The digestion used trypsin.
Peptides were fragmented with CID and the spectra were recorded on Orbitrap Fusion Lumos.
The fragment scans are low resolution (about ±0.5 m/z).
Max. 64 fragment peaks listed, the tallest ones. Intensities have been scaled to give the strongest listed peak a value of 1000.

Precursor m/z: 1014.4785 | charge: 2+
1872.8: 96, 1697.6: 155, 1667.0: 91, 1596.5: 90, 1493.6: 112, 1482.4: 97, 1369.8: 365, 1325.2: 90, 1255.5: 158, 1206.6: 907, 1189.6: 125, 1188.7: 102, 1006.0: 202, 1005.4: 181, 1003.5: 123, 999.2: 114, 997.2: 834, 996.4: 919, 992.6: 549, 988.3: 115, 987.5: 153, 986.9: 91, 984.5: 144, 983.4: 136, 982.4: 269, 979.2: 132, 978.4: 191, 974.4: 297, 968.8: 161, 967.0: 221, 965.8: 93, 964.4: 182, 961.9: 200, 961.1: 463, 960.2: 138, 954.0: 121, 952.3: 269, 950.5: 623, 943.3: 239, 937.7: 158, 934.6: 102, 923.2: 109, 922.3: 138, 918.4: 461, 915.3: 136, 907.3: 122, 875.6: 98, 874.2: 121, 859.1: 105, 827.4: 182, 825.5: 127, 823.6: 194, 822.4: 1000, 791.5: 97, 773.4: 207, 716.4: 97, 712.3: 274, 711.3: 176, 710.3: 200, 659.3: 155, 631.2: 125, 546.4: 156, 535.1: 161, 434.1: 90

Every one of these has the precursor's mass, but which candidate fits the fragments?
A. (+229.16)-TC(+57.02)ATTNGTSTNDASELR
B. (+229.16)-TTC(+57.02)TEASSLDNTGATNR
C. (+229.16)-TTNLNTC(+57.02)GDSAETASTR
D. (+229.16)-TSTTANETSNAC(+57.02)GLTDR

C

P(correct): 0.99
Peak labels: 434.1 = y4 | 535.1 = y5 | 546.4 = b3 | 659.3 = b4 | 773.4 = b5 | 822.4 = y8 | 1005.4 = prec-H2O++ | 1189.6 = b9-NH3 | 1206.6 = b9 | 1255.5 = y12 | 1369.8 = y13 | 1493.6 = b12 | 1596.5 = y15 | 1697.6 = y16